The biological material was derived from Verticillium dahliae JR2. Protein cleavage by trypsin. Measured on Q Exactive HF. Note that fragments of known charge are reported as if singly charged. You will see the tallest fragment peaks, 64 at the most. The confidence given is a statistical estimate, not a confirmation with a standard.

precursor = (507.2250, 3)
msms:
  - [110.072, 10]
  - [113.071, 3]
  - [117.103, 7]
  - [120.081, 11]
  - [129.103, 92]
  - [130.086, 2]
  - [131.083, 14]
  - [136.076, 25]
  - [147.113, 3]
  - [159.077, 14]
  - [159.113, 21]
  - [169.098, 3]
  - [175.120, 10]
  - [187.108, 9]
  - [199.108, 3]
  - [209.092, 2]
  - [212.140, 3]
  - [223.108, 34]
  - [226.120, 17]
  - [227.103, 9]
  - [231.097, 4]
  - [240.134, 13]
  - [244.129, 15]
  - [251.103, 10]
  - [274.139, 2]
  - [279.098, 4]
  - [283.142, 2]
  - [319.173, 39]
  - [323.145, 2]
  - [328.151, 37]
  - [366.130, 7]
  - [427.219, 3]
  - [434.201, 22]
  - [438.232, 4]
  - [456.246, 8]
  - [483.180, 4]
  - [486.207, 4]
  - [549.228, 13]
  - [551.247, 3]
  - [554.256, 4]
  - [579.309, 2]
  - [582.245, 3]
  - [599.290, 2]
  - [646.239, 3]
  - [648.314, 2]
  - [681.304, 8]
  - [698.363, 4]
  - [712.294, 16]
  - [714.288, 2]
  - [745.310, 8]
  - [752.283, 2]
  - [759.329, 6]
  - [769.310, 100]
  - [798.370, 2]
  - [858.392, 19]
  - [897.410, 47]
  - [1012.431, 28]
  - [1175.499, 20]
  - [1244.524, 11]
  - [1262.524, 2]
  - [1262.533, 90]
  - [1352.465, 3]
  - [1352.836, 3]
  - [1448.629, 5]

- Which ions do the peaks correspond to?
  131.083 = a2+; 136.076 = imm. Y; 159.077 = b2+; 159.113 = internal SV-CO; 169.098 = internal SV-H2O; 175.120 = y1+; 187.108 = internal SV; 209.092 = y4-NH3++; 223.108 = internal SY-CO; 240.134 = b3-H2O+; 244.129 = internal DK; 251.103 = internal SY; 274.139 = internal SVS; 279.098 = internal YD; 319.173 = y3+; 366.130 = internal SYD; 434.201 = y4+; 549.228 = y5+; 681.304 = y12++; 712.294 = y6+; 752.283 = y7-NH3+; 769.310 = y7+; 897.410 = y8+; 1012.431 = y9+; 1175.499 = y10+; 1244.524 = y11-H2O+; 1262.524 = y11+; 1448.629 = y13+

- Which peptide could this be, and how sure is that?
  ASVSYDKGYDDGSR
Confidence: 99%

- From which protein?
  SnodProt1 (BJF96_g8681, A0A2J8F2T3), residues 19 to 32.